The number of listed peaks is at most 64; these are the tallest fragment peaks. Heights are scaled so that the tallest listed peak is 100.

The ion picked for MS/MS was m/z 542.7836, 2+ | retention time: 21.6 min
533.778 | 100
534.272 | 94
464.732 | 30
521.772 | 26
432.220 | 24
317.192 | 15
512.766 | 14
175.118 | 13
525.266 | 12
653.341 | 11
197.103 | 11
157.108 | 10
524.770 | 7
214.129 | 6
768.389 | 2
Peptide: GRPARDDAAR (very likely)
Chemical formula: C42H73N19O15
Error: -0.7 ppm
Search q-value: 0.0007
From protein: ATP-dependent RNA helicase RhlE (rhlE, Q88D48)
Protein positions: 565-574
Taxon: Pseudomonas putida
Residues whose order the peaks leave open: G1-R2, P3-D6
Peak annotations: p-H2O++ (533.78), p-NH3++ (534.27), y4+ (432.22), y3+ (317.19), y1+ (175.12), b6+ (653.34), b2-NH3+ (197.10), y1-H2O+ (157.11), b2+ (214.13)

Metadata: Sample: Pseudomonas putida KT2440. Recorded for this sample: strain: PaW85 (KT2440 isogenic); material: whole cells; genotype: rluA deletion; medium: M9 glucose + casamino acids; time: mid-log phase. Proteins were digested with trypsin. Acquisition was done on LTQ Orbitrap XL.